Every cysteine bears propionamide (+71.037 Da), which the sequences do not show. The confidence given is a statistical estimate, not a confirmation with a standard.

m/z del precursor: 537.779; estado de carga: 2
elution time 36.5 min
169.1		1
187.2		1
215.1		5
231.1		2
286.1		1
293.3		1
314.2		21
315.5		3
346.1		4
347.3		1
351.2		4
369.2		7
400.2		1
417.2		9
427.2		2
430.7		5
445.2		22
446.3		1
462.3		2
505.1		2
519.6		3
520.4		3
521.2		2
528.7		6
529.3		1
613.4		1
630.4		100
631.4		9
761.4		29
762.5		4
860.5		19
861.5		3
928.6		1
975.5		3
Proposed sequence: VDVMPAN(deam)TVK
Confidence in the match: 0.98
Modified residues: deamidation on N7
Formula: C46H79N11O16S
Monoisotopic mass: 1073.5427 Da
Bond coverage: 6 of 9
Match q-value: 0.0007
Organism: Clostridioides difficile
Ion assignments: 187.2 (a2); 215.1 (b2); 314.2 (b3); 347.3 (y3); 417.2 (a4); 427.2 (b4-18); 430.7 (y8^2+); 445.2 (b4); 446.3 (b4 13C); 462.3 (y4); 630.4 (y6); 631.4 (y6 13C); 761.4 (y7); 762.5 (y7 13C); 860.5 (y8); 861.5 (y8 13C); 975.5 (y9)

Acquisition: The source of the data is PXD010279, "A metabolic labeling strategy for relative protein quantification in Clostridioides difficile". The biological material was derived from Clostridioides difficile 630. Experimental condition: strain: 630Δerm; material: cells; extract: cytosolic protein fraction; medium: brain heart infusion (BHI) complex medium; time: late exponential phase; internal standard: 15N-labelled cells grown on 15N-CDCM. The protease used was trypsin. The fragmentation method was CID, and the measurements were made on LTQ Orbitrap Velos. Low-resolution MS/MS; allow 0.5 m/z on fragment masses.